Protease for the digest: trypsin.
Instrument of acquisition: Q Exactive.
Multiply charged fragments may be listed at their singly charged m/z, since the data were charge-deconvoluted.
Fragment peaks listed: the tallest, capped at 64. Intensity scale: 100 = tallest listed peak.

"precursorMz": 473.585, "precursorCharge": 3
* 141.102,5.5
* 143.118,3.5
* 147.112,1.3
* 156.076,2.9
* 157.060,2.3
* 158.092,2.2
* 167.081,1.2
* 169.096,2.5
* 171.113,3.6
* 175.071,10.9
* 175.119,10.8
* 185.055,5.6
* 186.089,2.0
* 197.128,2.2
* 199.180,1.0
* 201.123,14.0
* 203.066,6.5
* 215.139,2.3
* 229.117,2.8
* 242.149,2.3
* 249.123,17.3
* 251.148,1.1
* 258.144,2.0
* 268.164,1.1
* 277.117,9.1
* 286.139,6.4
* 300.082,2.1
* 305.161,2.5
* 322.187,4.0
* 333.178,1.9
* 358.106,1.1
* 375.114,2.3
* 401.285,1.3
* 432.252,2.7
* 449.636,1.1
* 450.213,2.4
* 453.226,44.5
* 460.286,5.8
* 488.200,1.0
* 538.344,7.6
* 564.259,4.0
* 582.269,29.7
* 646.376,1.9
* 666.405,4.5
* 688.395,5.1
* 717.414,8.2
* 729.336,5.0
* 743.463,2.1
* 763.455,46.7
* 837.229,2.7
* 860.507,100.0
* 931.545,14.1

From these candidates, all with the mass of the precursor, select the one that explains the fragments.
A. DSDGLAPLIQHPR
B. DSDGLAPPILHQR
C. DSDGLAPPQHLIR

Answer: C

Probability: 0.99
Matched peaks: 141.102 (internal AP-CO) | 143.118 (internal GL-CO) | 158.092 (y(1)-NH3) | 169.096 (internal AP) | 171.113 (internal GL) | 175.071 (a(2)) | 175.119 (y(1)) | 185.055 (b(2)-H2O) | 203.066 (b(2)) | 242.149 (internal GLA) | 251.148 (internal HL) | 286.139 (internal DGL) | 300.082 (b(3)-H2O) | 375.114 (b(4)) | 401.285 (y(3)) | 488.200 (b(5)) | 538.344 (y(4)) | 666.405 (y(5)) | 763.455 (y(6)) | 860.507 (y(7)) | 931.545 (y(8))